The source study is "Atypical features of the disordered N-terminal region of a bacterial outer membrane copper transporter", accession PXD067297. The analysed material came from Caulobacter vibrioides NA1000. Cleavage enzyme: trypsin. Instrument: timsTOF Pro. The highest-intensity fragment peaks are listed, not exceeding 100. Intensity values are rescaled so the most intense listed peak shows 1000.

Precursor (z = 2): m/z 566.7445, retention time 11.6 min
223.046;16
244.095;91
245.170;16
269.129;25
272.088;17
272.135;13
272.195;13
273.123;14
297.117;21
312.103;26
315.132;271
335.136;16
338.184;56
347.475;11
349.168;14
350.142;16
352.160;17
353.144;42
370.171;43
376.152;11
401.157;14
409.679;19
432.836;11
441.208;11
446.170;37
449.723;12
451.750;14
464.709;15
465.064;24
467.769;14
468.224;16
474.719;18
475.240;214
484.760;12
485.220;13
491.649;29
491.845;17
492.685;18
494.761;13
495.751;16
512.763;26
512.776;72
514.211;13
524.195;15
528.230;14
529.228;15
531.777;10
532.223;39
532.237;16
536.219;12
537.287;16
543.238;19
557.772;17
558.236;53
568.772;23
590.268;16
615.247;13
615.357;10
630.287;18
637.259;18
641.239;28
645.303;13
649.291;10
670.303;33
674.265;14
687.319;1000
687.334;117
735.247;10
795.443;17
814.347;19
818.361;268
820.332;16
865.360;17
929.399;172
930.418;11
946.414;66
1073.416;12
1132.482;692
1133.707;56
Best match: ADQMPDHYR (confidence 99%)
Calculated monoisotopic mass: 1131.4767 Da | Backbone bonds with an ion: 6 of 8 | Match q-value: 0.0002 | Source protein: GTPase Der (der, A0A0H3CA55) | Species: Caulobacter vibrioides | Neutral mass: 1131.474 Da
Assignments: y2 338.184, y3 475.240, y4 590.268, y5 687.319, y6 818.361, y6²⁺ 409.679, y7 946.414, b3 315.132, b4 446.170, y5-NH3 670.303, y7-NH3 929.399, y7-H2O²⁺ 464.709, b3-H2O 297.117, parent-NH3²⁺ 558.236, parent 1132.482, int(DQ) 244.095